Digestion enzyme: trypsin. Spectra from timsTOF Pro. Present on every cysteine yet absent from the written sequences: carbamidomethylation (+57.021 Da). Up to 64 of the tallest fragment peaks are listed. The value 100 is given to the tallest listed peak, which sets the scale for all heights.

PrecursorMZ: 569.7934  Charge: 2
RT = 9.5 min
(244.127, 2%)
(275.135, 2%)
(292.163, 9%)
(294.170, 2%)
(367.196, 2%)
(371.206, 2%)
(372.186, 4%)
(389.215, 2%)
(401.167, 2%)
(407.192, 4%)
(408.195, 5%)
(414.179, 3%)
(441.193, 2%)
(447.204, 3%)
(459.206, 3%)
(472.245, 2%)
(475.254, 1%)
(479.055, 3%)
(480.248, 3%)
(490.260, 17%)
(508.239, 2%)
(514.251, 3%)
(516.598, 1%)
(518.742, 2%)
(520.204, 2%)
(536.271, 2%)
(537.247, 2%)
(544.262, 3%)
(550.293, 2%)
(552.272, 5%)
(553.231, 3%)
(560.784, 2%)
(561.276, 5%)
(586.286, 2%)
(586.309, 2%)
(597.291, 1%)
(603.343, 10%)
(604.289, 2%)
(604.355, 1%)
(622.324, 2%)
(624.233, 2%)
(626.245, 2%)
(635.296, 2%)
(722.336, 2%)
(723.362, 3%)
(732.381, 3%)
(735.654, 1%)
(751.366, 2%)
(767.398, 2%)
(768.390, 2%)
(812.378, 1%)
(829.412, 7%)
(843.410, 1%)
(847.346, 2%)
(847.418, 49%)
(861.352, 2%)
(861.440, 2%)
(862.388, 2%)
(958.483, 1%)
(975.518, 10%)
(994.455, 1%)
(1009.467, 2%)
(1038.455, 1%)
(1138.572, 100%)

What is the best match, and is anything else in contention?
YKDELTQNK
ID confidence: 99%
Competing matches: -

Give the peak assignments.
1138.572 [prec]; 847.418 [y7]; 490.260 [y4]; 975.518 [y8]; 603.343 [y5]; 292.163 [b2]; 829.412 [y7-H2O]; 561.276 [prec-NH3++]; 372.186 [y3-NH3]; 407.192 [b3]; 459.206 [int(DELT)]; 732.381 [y6]; 389.215 [y3]; 244.127 [y2-NH3]; 275.135 [b2-NH3]; 586.309 [y5-NH3]; 472.245 [y4-H2O]; 560.784 [prec-H2O++]; 958.483 [y8-NH3]